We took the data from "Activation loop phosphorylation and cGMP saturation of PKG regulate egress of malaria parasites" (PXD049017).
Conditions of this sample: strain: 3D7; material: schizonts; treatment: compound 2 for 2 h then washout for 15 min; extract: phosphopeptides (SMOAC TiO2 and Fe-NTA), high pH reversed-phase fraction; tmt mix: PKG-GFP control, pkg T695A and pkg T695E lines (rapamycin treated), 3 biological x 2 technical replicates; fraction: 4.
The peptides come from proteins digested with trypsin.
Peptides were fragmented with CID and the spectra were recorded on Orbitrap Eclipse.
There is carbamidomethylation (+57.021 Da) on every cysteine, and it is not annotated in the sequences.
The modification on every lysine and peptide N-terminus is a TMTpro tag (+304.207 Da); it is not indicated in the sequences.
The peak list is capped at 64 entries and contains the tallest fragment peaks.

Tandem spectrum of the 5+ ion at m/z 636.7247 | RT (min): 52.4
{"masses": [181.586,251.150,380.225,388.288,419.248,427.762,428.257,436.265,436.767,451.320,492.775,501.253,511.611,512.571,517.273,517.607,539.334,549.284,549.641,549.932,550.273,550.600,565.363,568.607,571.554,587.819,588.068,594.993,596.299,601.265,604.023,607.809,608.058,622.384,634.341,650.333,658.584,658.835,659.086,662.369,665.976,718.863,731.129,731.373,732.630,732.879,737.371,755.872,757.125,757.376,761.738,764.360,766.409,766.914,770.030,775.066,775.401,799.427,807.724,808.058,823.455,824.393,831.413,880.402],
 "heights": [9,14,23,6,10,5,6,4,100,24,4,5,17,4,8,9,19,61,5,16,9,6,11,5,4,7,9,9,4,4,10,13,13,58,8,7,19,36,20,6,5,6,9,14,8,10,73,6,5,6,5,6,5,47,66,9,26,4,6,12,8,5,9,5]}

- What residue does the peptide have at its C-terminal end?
  Residue: lysine (K).

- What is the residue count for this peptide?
  Its length is 19 residues.

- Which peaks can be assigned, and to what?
  y1 451.320 | y2 565.363 | y3 622.384 | y4^2 380.225 | y5^2 436.767 | y11^2 824.393 | y11^3 549.932 | b2 549.284 | b3 662.369 | b4 799.427 | b8^2 766.914 | b8^3 511.611 | b9^2 823.455 | b10^3 594.993 | b14^3 770.030 | b15^3 807.724 | y5-NH3^2 428.257 | y9-H3PO4^2 650.333 | y10-H3PO4^2 718.863 | int IH 251.150 | b15^3 13C 808.058

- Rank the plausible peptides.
  EDIHGKEDIHS(ph)NEDIHGNK [secure, 99%]

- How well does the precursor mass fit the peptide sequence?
  Compared with the calculated m/z (636.7246), the error amounts to +0.2 ppm.

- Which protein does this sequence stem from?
  Vacuolar protein sorting-associated protein 51, putative (PF3D7_0103100, Q8I2A9), residues 851 to 869.